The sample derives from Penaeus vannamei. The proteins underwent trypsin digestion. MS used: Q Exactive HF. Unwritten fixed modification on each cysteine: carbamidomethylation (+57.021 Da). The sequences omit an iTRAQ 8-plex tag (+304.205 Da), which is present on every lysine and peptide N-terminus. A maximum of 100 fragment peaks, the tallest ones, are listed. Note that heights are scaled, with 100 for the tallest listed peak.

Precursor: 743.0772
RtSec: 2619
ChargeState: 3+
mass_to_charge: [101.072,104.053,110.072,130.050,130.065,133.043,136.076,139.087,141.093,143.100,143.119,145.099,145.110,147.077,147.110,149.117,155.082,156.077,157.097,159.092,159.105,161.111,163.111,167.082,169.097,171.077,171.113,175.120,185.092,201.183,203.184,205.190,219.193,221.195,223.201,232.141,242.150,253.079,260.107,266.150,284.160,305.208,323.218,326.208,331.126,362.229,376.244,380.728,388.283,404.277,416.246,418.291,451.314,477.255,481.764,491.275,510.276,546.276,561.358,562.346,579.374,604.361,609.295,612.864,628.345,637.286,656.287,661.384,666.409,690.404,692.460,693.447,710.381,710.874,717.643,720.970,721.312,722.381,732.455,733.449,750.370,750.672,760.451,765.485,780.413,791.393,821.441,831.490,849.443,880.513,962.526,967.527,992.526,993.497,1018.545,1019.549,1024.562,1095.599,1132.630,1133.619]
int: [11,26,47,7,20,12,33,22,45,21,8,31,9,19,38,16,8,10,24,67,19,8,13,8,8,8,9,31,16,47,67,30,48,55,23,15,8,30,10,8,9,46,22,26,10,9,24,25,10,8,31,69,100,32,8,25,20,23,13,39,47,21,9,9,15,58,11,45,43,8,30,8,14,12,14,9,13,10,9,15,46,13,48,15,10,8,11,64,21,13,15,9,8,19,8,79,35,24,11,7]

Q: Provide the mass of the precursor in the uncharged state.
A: It comes to 2226.210 Da, via (m/z − 1.00728) × 3.

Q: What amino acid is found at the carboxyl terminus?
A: The residue is glutamine (Q).

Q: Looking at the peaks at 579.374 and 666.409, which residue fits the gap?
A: The observed gap, 87.035, agrees with the residue mass of serine (S), 87.032.

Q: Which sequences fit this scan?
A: ADIGVAMGIAGSDVSKQ (0.99)

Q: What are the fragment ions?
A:
147.077  y1
579.374  y2
666.409  y3
765.485  y4
880.513  y5
967.527  y6
1024.562  y7
1095.599  y8
376.244  b1
491.275  b2
604.361  b3
661.384  b4
760.451  b5
831.490  b6
962.526  b7
1019.549  b8
1132.630  b9
130.050  y1-NH3
562.346  y2-NH3
732.455  a5
242.150  internal GIA
260.107  internal AMG
331.126  internal AGSD
101.072  imm(Q)
104.053  imm(M)